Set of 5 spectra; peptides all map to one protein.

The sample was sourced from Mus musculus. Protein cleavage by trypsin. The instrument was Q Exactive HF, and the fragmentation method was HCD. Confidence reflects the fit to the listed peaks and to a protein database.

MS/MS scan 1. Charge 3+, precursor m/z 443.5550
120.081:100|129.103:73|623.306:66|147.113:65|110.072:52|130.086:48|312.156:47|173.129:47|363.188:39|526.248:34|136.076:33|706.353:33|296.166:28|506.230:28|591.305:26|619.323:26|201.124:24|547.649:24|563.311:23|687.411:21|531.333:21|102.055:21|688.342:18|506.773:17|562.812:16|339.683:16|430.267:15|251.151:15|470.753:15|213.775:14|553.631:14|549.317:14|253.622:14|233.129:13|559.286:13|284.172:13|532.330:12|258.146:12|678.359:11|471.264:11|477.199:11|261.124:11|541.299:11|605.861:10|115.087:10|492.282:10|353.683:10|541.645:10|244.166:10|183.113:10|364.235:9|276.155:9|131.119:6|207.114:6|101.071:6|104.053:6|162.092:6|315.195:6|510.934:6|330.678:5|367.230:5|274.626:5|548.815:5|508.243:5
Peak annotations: y1 +K (147.113) | y2 +E (276.155) | y3 +S (363.188) | y4 +Y (526.248) | y5 +P (623.306) | y5++ (312.156) | y10++ (591.305) | b4 (506.230) | b4++ (253.622) | b5 +L (619.323) | b6 +S (706.353) | b6++ (353.683) | y1-H2O (129.103) | y1-NH3 (130.086) | y2-H2O (258.146) | y4-H2O (508.243) | b6-H2O (688.342) | a2 (207.114) | a6 (678.359) | internal-LS-CO (173.129) | internal-LS-H2O (183.113) | internal-LS (201.124) | internal-PY-CO (233.129) | internal-PY (261.124) | internal-PYSE (477.199) | immonium E (102.055) | immonium F (120.081) | immonium Y (136.076)
Suggested sequence: FSRDLSPYSEK 99%

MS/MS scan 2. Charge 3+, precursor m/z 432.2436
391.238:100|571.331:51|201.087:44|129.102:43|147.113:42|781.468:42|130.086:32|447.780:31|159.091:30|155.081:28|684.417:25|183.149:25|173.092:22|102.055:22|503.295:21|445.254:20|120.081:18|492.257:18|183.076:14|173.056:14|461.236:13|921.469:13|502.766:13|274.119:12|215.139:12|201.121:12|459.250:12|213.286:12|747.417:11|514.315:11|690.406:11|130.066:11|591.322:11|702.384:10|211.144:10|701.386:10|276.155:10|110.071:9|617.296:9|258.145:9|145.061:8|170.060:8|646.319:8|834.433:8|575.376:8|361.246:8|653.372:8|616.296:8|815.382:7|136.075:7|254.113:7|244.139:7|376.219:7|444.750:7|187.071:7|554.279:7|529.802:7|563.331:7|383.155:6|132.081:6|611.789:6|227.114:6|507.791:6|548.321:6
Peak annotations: y1 +K (147.113) | y4 +PRN (514.315) | y5 +G (571.331) | y6 +L (684.417) | y7 +P (781.468) | y7++ (391.238) | y8++ +L (447.780) | b2 +EA (201.087) | y1-H2O (129.102) | y1-NH3 (130.086) | y9-H2O++ (503.295) | b2-H2O (183.076) | b3-H2O (254.113) | b4-H2O (383.155) | a1 (102.055) | a2 (173.092) | internal-GP (155.081) | internal-LP-CO (183.149) | internal-LP (211.144)
Suggested sequence: EAAELPLGPRNK 99%

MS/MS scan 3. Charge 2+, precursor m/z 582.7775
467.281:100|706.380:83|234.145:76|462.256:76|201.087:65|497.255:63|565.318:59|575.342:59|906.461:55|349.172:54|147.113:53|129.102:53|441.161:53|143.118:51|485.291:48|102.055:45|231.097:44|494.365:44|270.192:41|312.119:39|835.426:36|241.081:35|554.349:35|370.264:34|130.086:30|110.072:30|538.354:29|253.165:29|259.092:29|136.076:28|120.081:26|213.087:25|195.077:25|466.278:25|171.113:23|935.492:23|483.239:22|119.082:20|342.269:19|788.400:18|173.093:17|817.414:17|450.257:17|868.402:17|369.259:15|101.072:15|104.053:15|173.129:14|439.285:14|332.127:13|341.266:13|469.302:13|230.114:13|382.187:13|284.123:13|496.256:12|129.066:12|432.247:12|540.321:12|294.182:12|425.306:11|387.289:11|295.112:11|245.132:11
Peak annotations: y1 +K (147.113) | y2 +S (234.145) | y3 +D (349.172) | y4 +L (462.256) | y5 +I (575.342) | y6 +M (706.380) | y7 +E (835.426) | y8 +A (906.461) | b2 +EE (259.092) | y1-H2O (129.102) | y1-NH3 (130.086) | y7-H2O (817.414) | b2-H2O (241.081) | b3-H2O (312.119) | b4-H2O (441.161) | a1 (102.055) | a2 (231.097) | internal-AEM (332.127) | immonium M (104.053)
Suggested sequence: EEAEMILDSK 99%

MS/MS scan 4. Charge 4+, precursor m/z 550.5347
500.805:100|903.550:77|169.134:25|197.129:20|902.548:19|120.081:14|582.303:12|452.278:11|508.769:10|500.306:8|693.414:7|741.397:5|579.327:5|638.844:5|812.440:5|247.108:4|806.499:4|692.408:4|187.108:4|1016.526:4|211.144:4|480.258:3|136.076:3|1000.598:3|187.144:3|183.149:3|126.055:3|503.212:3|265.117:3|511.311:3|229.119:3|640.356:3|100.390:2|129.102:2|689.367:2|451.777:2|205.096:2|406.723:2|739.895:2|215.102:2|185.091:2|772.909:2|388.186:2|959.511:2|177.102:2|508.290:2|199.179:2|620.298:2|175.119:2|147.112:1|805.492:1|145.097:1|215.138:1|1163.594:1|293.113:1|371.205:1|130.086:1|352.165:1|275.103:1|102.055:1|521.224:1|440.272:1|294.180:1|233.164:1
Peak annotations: y1 +K (147.112) | y3 +HR (440.272) | y4 +A (511.311) | y5 +E (640.356) | y6 +T (741.397) | y6++ (371.205) | y7 +A (812.440) | y7++ (406.723) | y8 +F (959.511) | y8++ (480.258) | y9 +G (1016.526) | y9++ (508.769) | y10 +F (1163.594) | y10++ (582.303) | y11++ +L (638.844) | y12++ +T (689.367) | y13++ +T (739.895) | b2 +EY (293.113) | b4 +ID (521.224) | b5 +V (620.298) | y1-H2O (129.102) | y1-NH3 (130.086) | b2-H2O (275.103) | b3-H2O (388.186) | b4-H2O (503.212) | a1 (102.055) | a2 (265.117) | internal-FGF (352.165) | immonium F (120.081) | immonium Y (136.076)
Suggested sequence: EYIDVTTTLFGFATEAHRK 99%
Further peaks fit a co-eluting peptide: VPPLIASFVR [z=2] - y1 (175.119) | b2 (197.129) | b3 (294.180) | y4 (508.290) | y5 (579.327) | y6 (692.408) | y7 (805.492) | y8 (902.548)

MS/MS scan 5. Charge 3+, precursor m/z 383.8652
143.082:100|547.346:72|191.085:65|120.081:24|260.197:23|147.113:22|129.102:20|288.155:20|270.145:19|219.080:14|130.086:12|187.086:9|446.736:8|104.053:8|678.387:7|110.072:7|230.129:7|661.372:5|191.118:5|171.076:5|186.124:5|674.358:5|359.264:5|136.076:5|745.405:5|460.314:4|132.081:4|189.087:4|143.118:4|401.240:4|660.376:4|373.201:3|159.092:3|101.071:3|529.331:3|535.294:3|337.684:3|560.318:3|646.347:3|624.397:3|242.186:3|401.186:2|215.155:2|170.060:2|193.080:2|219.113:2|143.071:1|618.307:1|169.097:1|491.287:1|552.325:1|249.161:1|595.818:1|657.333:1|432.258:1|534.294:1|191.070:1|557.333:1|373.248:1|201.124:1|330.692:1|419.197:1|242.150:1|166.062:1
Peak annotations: y1 +K (147.113) | y3 +ER (432.258) | y4 +Q (560.318) | y5 +N (674.358) | y5++ (337.684) | y6 +A (745.405) | y6++ (373.201) | y7++ +F (446.736) | y1-H2O (129.102) | y1-NH3 (130.086) | y5-NH3 (657.333) | a2 (230.129) | immonium Q (101.071) | immonium F (120.081) | immonium W (159.092)
Suggested sequence: AWFANQERK 98%

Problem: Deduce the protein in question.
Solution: Nesprin-1 (Syne1, Q6ZWR6).